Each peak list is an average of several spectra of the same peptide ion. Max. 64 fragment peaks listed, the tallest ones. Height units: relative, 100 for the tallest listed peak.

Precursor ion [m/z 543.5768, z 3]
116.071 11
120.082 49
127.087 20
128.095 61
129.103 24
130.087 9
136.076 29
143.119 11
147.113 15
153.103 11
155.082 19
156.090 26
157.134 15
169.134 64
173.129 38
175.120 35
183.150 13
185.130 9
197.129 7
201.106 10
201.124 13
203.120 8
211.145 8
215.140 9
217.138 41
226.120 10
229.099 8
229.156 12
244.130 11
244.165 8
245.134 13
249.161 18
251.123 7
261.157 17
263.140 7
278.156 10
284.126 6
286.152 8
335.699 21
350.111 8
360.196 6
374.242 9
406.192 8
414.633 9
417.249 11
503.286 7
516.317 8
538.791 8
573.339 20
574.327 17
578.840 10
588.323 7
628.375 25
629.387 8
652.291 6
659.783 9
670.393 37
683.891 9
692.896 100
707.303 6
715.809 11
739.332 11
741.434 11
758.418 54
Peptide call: FMLFYGMSSESAMK 90%
Chemical formula: C73H109N15O21S3 | Calculated monoisotopic mass: 1627.7085 Da | Intensity explained: 14% | Backbone bonds with an ion: 4 of 13 | Protein match: GMP reductase (guaC, P60560) | Location: 263-276
Peak annotations: 147.113 -> y1, 278.156 -> y2, 652.291 -> y6, 739.332 -> y7, 129.103 -> y1-H2O, 130.087 -> y1-NH3, 251.123 -> a2, 120.082 -> immonium F, 136.076 -> immonium Y

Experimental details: Sample species: Escherichia coli. The fragmentation method was HCD.